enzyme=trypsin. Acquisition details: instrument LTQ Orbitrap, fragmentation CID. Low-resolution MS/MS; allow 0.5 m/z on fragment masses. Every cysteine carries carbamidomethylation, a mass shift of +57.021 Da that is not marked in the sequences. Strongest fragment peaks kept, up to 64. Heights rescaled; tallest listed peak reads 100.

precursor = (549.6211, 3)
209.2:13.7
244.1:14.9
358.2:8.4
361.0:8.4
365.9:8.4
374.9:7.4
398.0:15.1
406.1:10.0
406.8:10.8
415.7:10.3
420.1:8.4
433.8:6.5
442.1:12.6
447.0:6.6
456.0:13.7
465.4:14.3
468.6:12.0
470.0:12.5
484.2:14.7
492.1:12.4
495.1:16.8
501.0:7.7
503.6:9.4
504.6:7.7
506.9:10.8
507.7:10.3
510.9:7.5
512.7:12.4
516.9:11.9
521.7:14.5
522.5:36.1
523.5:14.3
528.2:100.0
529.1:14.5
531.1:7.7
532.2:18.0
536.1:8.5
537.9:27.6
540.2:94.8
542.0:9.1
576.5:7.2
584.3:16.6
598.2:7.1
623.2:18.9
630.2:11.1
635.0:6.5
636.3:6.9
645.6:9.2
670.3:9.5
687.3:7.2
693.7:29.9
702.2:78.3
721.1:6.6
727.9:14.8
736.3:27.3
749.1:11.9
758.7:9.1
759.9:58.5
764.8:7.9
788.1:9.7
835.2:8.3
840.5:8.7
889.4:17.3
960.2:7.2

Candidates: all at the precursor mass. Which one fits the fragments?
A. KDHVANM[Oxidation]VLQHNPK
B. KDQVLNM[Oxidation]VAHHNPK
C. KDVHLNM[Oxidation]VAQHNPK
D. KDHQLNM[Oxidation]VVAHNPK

KDHVANM[Oxidation]VLQHNPK, choice A. b and y ions matched: 15 for A, 9 for B, 11 for C and 12 for D.

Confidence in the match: high
Peak identities:
* 702.2 = y12++ or b12++
* 759.9 = y13++
* 736.3 = y6
* 623.2 = y5
* 495.1 = y4
* 584.3 = y10++
* 244.1 = y2 or b2
* 456.0 = b8++
* 512.7 = b9++
* 492.1 = y8++
* 406.8 = b7++
* 645.6 = b11++
* 358.2 = y3
* 835.2 = y7
* 636.3 = b11-H2O++